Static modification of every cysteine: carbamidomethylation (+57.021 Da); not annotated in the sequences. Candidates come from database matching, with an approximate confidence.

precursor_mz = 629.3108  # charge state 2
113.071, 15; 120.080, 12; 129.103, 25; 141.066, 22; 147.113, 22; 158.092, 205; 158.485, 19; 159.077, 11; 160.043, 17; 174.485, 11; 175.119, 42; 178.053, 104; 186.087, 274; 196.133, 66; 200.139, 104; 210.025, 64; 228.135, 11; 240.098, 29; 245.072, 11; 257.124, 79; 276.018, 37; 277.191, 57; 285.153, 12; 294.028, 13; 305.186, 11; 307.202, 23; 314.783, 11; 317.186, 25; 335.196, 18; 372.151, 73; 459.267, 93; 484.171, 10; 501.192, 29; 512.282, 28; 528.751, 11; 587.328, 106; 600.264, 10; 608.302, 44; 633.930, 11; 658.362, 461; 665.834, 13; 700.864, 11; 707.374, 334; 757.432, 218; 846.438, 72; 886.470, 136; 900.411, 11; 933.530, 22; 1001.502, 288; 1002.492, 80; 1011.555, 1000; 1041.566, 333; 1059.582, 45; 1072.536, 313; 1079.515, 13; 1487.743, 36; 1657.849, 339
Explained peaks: {"y1": 175.119, "y4": 459.267, "y5": 587.328, "y6": 658.362, "y7": 757.432, "y8": 886.470, "y9": 1001.502, "y10": 1072.536, "b2": 186.087, "b3": 257.124, "b4": 372.151, "b5": 501.192, "b6": 600.264, "b3-NH3": 240.098, "b5-NH3": 484.171, "a2": 158.092, "internal-NL-CO": 200.139, "internal-NL": 228.135}
Putative peptide: NAADEVAQGNLR
How sure: 99%
Alternatives: none found
Precursor mass error: -3.1 ppm | Bonds covered: 8 of 11 | Protein: Sensor protein CpxA (cpxA, P0AE84) | Protein positions: 195-206 | Precursor neutral mass: 1256.607 Da | Residues the ladder does not order: N1-A2, G9-L11

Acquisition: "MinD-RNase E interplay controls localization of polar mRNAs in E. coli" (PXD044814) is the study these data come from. Source organism: Escherichia coli. Sample conditions: strain: chi1488 (minicell-producing); material: minicells (cell poles); extract: anti-GFP pull-down of MS2-GFP-bound RNA, on-bead tryptic digest. Protease used: trypsin. The data come from Q Exactive Plus. Processing: isotope clusters collapsed and converted to charge 1; other peaks left as measured.